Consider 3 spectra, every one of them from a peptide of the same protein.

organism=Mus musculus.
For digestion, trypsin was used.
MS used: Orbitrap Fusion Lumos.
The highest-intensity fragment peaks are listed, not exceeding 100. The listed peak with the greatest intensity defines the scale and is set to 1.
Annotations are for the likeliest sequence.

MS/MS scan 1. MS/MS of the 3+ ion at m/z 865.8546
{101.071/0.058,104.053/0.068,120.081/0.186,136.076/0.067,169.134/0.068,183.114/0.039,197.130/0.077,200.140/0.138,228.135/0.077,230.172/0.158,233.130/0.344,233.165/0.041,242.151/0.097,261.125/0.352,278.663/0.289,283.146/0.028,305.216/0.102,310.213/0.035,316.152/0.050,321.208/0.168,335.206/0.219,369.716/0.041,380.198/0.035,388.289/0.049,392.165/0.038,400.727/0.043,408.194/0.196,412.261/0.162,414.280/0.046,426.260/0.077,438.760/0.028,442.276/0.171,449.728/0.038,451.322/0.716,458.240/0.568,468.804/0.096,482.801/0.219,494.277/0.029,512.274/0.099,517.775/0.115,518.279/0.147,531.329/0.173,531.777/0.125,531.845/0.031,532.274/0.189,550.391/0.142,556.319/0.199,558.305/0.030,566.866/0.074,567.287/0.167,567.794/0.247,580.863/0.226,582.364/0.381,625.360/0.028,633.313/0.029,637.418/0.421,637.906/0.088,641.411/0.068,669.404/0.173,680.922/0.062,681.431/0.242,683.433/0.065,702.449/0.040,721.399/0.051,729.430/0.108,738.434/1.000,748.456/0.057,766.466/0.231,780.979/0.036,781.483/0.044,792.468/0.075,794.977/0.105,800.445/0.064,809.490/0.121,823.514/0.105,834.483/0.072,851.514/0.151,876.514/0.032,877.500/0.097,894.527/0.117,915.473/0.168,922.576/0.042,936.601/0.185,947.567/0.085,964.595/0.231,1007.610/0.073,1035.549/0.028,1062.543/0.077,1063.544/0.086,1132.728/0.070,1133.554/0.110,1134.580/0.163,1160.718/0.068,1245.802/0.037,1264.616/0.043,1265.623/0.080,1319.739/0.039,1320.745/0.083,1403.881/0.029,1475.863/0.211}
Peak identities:
y(1)	451.322
y(2)	550.391
y(3)	637.418
y(4)	766.466
y(5)	894.527
y(6)	1007.610
b(3)^2	369.716
b(4)	851.514
b(4)^2	426.260
b(5)	964.595
b(5)^2	482.801
b(6)^2	531.329
b(7)	1160.718
b(7)^2	580.863
b(9)^2	680.922
b(10)	1475.863
b(11)^2	794.977
y(3)-H2O^2	310.213
y(4)-H2O	748.456
y(5)-H2O	876.514
y(5)-NH3	877.500
y(5)-H2O^2	438.760
b(3)-NH3	721.399
b(4)-NH3	834.483
b(5)-NH3	947.567
b(10)-H2O^2	729.430
a(4)	823.514
a(5)	936.601
a(7)	1132.728
internal-LSD	316.152
internal-PVLSD	512.274
internal-PVLSDI	625.360
Imm-Q	101.071
Imm-Y	136.076
tag ion	305.216
Call: (tmtpro)-RYNIIPVLSDILQESVK(tmtpro), near certain
Probable co-eluting peptide: (tmtpro)-HNIMDFAMPYFIQVMK(tmtpro), 3+, precursor 865.13. Ions: b(2) 556.319, y(2) 582.364, b(3) 669.404, y(3) 681.431, b(4) 800.445, y(4) 809.490, b(5) 915.473, y(5) 922.576, b(6) 1062.543, b(8) 1264.616

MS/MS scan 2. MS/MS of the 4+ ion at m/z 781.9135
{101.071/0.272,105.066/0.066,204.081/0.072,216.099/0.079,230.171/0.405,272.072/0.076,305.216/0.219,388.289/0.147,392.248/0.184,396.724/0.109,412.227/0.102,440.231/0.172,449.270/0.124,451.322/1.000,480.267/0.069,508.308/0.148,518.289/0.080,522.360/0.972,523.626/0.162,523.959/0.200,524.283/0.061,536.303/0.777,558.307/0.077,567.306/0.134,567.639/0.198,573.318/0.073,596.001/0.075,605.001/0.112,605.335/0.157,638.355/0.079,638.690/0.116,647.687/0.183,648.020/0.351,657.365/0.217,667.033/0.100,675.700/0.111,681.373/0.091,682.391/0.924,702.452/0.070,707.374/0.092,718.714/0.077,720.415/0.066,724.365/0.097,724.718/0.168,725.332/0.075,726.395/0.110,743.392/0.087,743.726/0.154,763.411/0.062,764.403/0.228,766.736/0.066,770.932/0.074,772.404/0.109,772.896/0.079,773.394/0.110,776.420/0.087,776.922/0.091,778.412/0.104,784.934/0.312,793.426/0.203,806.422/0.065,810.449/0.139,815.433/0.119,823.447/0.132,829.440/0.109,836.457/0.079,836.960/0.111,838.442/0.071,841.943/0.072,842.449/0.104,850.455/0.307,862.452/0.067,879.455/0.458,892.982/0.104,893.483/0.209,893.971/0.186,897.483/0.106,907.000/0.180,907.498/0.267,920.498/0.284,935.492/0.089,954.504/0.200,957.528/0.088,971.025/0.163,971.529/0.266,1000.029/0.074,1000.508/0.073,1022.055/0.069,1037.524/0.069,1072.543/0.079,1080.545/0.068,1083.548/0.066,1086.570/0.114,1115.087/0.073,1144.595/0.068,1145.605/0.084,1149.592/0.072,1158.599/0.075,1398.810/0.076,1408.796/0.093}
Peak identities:
y(1)	451.322
y(2)	522.360
y(3)	682.391
y(4)	810.449
y(5)	897.483
y(6)	954.504
y(7)	1083.548
b(5)	879.455
b(5)^2	440.231
b(7)^2	720.415
b(8)^2	784.934
b(8)^3	523.626
b(9)^2	850.455
b(9)^3	567.306
b(10)^2	907.000
b(10)^3	605.001
b(11)^2	971.025
b(11)^3	647.687
b(12)^3	681.373
b(14)^3	743.392
b(15)^3	772.404
y(4)-NH3	793.426
y(14)-NH3^2	1115.087
b(8)-NH3^2	776.420
b(9)-NH3^2	841.943
b(15)-NH3^2	1149.592
Imm-Q	101.071
tag ion	305.216
b(8)^3 M+1	523.959
b(9)^3 M+1	567.639
b(10)^3 M+1	605.335
b(11)^3 M+1	648.020
b(14)^3 M+1	743.726
b(8)-NH3^2 M+1	776.922
b(9)-NH3^2 M+1	842.449
b(10)^2 M+1	907.498
b(11)^2 M+1	971.529
Call: (tmtpro)-RSSEDK(tmtpro)QEMLQTEGSQC(cam)AK(tmtpro), near certain

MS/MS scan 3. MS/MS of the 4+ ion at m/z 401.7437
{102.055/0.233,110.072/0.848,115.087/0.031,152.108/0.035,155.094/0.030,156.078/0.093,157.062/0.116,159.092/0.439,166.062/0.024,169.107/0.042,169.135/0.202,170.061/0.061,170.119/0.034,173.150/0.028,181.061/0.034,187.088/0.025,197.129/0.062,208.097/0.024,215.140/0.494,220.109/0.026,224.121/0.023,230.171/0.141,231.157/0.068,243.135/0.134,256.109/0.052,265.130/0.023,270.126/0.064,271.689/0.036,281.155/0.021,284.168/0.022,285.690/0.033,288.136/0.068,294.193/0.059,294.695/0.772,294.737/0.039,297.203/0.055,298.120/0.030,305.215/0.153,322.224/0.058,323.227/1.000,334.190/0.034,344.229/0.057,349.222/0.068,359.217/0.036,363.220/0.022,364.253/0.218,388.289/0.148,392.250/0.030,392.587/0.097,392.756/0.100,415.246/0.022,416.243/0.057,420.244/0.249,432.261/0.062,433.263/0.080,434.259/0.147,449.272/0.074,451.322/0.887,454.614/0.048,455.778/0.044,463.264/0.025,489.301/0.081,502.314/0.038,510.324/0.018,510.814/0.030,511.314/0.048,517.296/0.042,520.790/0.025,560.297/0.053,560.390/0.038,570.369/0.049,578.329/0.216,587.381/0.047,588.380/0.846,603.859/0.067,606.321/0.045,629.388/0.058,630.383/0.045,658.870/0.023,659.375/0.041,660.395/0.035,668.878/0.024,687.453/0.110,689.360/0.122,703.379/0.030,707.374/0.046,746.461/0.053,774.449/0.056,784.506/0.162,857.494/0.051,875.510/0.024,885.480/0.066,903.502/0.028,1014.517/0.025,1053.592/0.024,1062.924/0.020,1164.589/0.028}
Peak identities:
y(1)	451.322
y(2)	588.380
y(2)^2	294.695
y(3)	687.453
y(3)^2	344.229
y(4)	784.506
y(4)^2	392.756
y(2)-H2O	570.369
internal-PVH	334.190
Imm-E	102.055
Imm-H	110.072
Imm-W	159.092
tag ion	305.215
Call: (tmtpro)-LEWSPVHK(tmtpro), very likely

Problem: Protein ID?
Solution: V-type proton ATPase subunit H (Atp6v1h, Q8BVE3).

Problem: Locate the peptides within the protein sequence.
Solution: RSSEDKQEMLQTEGSQCAK (57-75), RYNIIPVLSDILQESVK (262-278), LEWSPVHK (364-371).

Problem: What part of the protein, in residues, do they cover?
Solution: Covered residues: 44/483 (9%).